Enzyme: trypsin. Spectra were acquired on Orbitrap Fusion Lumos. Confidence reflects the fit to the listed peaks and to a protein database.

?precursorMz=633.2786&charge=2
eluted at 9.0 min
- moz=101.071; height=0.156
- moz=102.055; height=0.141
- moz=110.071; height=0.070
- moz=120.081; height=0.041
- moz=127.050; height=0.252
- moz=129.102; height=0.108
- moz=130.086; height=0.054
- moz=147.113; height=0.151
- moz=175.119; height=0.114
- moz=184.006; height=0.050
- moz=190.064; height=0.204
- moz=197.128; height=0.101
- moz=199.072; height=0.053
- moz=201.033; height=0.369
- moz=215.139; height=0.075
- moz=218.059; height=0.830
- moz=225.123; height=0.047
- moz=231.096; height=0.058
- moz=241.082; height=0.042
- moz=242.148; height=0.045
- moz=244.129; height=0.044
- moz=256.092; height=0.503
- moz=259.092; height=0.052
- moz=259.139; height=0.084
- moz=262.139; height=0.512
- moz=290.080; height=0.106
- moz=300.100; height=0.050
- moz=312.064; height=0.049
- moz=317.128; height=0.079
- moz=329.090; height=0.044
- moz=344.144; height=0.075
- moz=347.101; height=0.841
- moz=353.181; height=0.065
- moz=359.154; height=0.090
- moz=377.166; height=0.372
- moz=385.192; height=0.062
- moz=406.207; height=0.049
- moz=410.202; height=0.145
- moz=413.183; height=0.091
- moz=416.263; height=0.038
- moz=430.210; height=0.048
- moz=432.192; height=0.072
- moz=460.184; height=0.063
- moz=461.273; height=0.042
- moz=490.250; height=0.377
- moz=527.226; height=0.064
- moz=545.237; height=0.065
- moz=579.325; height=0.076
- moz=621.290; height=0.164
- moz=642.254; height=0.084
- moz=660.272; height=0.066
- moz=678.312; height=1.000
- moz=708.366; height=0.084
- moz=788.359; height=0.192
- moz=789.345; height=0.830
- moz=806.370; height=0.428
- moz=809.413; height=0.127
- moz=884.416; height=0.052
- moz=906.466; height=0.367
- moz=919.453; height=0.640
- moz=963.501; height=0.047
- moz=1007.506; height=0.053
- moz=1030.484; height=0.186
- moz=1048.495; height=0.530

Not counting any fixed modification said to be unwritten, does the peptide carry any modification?
Yep: carbamidomethylation on C2.

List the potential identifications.
GC(+57.02)EIQGMLDDK 99%

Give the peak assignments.
147.113,y1
262.139,y2
377.166,y3
490.250,y4
621.290,y5
678.312,y6
806.370,y7
919.453,y8
1048.495,y9
218.059,b2
347.101,b3
460.184,b4
129.102,y1-H2O
130.086,y1-NH3
244.129,y2-H2O
359.154,y3-H2O
788.359,y7-H2O
789.345,y7-NH3
1030.484,y9-H2O
329.090,b3-H2O
190.064,a2
432.192,a4
242.148,internal-IQ
290.080,internal-C(+57.02)E
317.128,internal-QGM
344.144,internal-LDD
430.210,internal-IQGM
101.071,immonium Q
102.055,immonium E

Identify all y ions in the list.
y1, y2, y3, y4, y5, y6, y7, y8 and y9.